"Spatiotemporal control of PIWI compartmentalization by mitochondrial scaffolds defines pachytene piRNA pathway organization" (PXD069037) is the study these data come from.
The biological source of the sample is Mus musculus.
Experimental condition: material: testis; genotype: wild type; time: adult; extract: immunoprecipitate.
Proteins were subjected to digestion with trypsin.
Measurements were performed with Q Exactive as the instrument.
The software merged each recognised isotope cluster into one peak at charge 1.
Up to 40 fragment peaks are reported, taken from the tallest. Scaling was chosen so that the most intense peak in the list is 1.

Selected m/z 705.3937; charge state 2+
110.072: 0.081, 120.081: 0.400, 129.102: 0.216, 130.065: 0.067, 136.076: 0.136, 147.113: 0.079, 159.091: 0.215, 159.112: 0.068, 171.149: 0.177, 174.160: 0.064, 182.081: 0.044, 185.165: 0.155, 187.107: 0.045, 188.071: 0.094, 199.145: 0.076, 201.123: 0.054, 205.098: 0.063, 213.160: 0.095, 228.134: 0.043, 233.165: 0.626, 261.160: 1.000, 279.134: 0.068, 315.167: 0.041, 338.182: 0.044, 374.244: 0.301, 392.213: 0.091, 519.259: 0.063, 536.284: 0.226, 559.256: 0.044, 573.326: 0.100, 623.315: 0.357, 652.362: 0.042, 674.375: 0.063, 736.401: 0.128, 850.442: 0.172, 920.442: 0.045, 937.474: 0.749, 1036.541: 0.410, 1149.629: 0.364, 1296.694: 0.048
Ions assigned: immonium F 120.081; immonium Y 136.076; int VS-CO 159.112; y1 182.081; int LV-CO 185.165; int VS 187.107; int LS 201.123; int LV 213.160; int NL 228.134; a2 233.165; b2 261.160; int SNL 315.167; y2 338.182; b3 374.244; y4-NH3 519.259; y4 536.284; y5 623.315; y6 736.401; y7 850.442; y8-NH3 920.442; y8 937.474; y9 1036.541; y10 1149.629; y11 1296.694
Possible identities: {"IFLVSNLSPTRY": "99%"}
Mass error: +1.0 ppm
Matched intensity: 78%
Backbone bonds with an ion: 10 of 11
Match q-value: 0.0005
From protein: Interferon-inducible GTPase 5 (Irgc, Q8C262)
Residues: 211-222
Organism: Mus musculus
Observed mass: 1408.773 Da
Termini: one end was not made by the enzyme
Residues whose order the peaks leave open: P9-T10